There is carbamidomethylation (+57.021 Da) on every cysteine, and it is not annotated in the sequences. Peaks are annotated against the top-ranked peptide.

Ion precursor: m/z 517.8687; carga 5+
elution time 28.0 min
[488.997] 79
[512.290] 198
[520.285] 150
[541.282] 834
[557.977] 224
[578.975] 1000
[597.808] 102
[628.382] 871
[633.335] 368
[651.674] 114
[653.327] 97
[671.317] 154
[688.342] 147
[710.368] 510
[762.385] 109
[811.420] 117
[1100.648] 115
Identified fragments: y5 at 628.382, y11^2 at 597.808, y15^2 at 811.420, y16^3 +I at 578.975, y17^3 +Y at 633.335, b6 at 541.282, b7 +F at 688.342, b19^3 at 653.327, b7-NH3 at 671.317
Peptide: INAGANFYIVGRDPAGM[Oxidation]GHPVEKR [0.90]
Mods: oxidation on M17
Molecular formula: C113H177N35O33S
Theoretical neutral mass: 2584.2969 Da
Error: +4.0 ppm
Share of listed intensity explained: 71%
Cleavages seen: 6 of 23
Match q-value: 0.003
Measured neutral mass: 2584.307 Da
Residues the ladder does not order: I1-N6, V10-D13, P14-H19, P20-R24

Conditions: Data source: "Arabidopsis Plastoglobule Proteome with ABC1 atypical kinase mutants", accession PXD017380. Sample species: Arabidopsis thaliana. Sample details: strain: Col-0; time: 2.5 weeks growth; medium: soil, 16 hour photoperiod. The protease used was trypsin. Tandem mass spectra were obtained on Q Exactive.